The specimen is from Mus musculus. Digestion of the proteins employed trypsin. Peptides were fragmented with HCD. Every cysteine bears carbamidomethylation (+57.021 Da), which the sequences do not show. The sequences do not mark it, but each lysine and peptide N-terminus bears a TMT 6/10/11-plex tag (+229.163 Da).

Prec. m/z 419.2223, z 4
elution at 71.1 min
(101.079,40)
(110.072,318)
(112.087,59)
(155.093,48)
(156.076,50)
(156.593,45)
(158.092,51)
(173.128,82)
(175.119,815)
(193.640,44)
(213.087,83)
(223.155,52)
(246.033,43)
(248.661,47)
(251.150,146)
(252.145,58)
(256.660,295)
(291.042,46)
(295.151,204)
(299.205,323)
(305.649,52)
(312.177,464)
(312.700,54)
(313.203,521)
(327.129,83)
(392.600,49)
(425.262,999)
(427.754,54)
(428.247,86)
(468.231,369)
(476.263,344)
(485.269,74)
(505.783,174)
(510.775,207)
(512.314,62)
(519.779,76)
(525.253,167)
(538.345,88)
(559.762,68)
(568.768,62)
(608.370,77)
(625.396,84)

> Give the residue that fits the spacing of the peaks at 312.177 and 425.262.
Observed difference: 113.085. Matching residue: leucine or isoleucine (L/I). Residue mass: 113.084.

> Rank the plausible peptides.
#1 RGS[Phospho]LPDNSILHR [99%]

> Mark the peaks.
110.072 = immonium H | 112.087 = immonium R-NH3 | 156.593 = y2²⁺ | 158.092 = y1-NH3 | 175.119 = y1 | 193.640 = b1²⁺ | 213.087 = PD internal | 223.155 = LH-CO internal | 251.150 = LH internal | 256.660 = b3-H3PO4²⁺ | 295.151 = y2-NH3 | 305.649 = b3²⁺ | 312.177 = y2 | 313.203 = b4-H3PO4²⁺ | 327.129 = PDN internal | 425.262 = y3 | 428.247 = NSIL internal | 468.231 = b6²⁺ | 512.314 = b3-H3PO4 | 519.779 = b8-H3PO4²⁺ | 525.253 = b7²⁺ | 538.345 = y4 | 559.762 = b8-H2O²⁺ | 568.768 = b8²⁺ | 625.396 = b4-H3PO4

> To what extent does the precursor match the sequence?
The computed m/z is 419.2226; the error is therefore -0.7 ppm.

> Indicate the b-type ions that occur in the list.
b1, b3, b6, b7 and b8.